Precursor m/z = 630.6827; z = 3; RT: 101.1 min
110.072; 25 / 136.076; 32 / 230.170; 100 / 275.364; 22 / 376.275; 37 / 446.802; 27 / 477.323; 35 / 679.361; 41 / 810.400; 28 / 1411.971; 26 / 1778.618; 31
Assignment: (tmt)-NTYAMLYDVITK(tmt) (90%)
Mods: a TMT 6/10/11-plex tag on the N-terminus and a TMT 6/10/11-plex tag on K12; Formula: C81[13C]8H142N16[15N]2O24S; From protein: Proteasome activator complex subunit 1 (psme1, Q9PTH5); Residues: 218-229; Organism: Danio rerio
Peaks accounted for: intact tag = 230.170, b4 = 679.361, y1 = 376.275, y2 = 477.323, immonium Y = 136.076, b5 = 810.400

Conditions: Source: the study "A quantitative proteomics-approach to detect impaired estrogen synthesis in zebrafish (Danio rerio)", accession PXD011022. The sample comes from Danio rerio. The sample: material: testis; time: 21 days exposure. Peptides were produced with trypsin as the protease. What were the spectra measured on? Q Exactive.